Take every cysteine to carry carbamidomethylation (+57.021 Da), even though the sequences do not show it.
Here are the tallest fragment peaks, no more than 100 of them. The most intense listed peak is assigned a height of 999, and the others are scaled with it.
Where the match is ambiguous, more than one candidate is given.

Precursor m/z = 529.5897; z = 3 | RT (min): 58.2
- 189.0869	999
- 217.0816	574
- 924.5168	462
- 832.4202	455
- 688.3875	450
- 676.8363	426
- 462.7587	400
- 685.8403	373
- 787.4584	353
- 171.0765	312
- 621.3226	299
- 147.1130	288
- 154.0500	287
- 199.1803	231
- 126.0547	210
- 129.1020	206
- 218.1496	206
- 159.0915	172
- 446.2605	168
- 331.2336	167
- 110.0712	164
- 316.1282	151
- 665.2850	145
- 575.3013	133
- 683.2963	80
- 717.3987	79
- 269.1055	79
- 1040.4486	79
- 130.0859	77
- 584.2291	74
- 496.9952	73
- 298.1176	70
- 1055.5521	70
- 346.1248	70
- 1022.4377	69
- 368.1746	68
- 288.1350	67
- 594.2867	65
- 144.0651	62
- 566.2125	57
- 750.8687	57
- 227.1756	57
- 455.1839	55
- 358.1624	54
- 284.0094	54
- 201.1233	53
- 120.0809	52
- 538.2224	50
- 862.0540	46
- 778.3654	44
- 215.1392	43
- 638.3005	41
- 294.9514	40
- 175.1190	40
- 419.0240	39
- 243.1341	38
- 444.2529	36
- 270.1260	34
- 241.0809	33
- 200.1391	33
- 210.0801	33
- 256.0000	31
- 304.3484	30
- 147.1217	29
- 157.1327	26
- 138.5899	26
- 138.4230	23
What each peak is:
147.1130  y1 +K
218.1496  y2 +A
331.2336  y3 +I
446.2605  y4 +D
575.3013  y5 +E
688.3875  y6 +L
787.4584  y7 +V
924.5168  y8 +H
462.7587  y8++
1055.5521  y9 +M
621.3226  y10++ +W
685.8403  y11++ +E
217.0816  b2 +SE
346.1248  b3 +E
129.1020  y1-H2O
130.0859  y1-NH3
200.1391  y2-H2O
201.1233  y2-NH3
676.8363  y11-H2O++
189.0869  a2
215.1392  int LE-CO
243.1341  int LE
269.1055  int MH
288.1350  int EW-CO
298.1176  int EW-H2O
316.1282  int EW
358.1624  int LED
368.1746  int MHV
455.1839  int WMH
584.2291  int EWMH
110.0712  H immonium
159.0915  W immonium
Rank 1: SEEWMHVLEDIAK (0.99)
Mods: none; Chemical formula: C70H107N17O23S; Calculated mass: 1585.7446 Da; Share of listed intensity explained: 69%; Backbone bonds with an ion: 11 of 12; Protein's organism: Homo sapiens

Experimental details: Species: Homo sapiens. Ions fragmented via HCD.